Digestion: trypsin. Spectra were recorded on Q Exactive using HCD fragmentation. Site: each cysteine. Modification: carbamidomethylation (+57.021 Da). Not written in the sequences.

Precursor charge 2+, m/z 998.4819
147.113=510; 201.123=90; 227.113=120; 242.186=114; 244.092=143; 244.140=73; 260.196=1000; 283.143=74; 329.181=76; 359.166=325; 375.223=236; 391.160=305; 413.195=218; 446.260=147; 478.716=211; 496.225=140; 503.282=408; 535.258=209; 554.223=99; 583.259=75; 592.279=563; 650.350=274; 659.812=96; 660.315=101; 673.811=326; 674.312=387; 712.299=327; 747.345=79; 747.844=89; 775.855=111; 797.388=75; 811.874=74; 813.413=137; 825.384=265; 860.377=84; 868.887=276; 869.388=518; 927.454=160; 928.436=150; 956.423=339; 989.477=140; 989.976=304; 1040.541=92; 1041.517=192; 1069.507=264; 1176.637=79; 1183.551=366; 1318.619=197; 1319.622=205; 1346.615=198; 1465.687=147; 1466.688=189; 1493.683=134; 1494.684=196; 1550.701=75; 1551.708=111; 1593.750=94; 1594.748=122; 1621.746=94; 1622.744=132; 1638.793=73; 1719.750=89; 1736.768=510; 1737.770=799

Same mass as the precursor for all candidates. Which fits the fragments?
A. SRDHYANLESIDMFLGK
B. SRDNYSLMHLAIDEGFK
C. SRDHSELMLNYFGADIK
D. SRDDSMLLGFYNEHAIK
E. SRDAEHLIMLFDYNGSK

Option C: SRDHSELMLNYFGADIK. How many b and y ions does each candidate match? 4 for A, 3 for B, 30 for C, 6 for D and 3 for E.

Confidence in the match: 0.99
Fragment annotation: 147.11 = y1, 260.20 = y2, 375.22 = y3, 446.26 = y4, 503.28 = y5, 650.35 = y6, 813.41 = y7, 927.45 = y8, 1040.54 = y9, 244.14 = b2, 359.17 = b3, 496.23 = b4, 583.26 = b5, 712.30 = b6, 825.38 = b7, 956.42 = b8, 478.72 = b8 2+, 1069.51 = b9, 535.26 = b9 2+, 1183.55 = b10, 592.28 = b10 2+, 1346.62 = b11, 673.81 = b11 2+, 1493.68 = b12, 747.35 = b12 2+, 1550.70 = b13, 775.86 = b13 2+, 1621.75 = b14, 1736.77 = b15, 868.89 = b15 2+, 242.19 = y2-H2O, 227.11 = b2-NH3, 1719.75 = b15-NH3, 860.38 = b15-NH3 2+, 797.39 = a7, 1041.52 = a9, 1318.62 = a11, 1465.69 = a12, 1593.75 = a14, 989.48 = precursor-H2O 2+, 989.98 = precursor-NH3 2+, 244.09 = internal-GAD, 391.16 = internal-FGAD, 674.31 = b11 2+ 13C, 747.84 = b12 2+ 13C, 869.39 = b15 2+ 13C, 1319.62 = a11 13C, 1466.69 = a12 13C, 1494.68 = b12 13C, 1551.71 = b13 13C, 1594.75 = a14 13C, 1622.74 = b14 13C, 1737.77 = b15 13C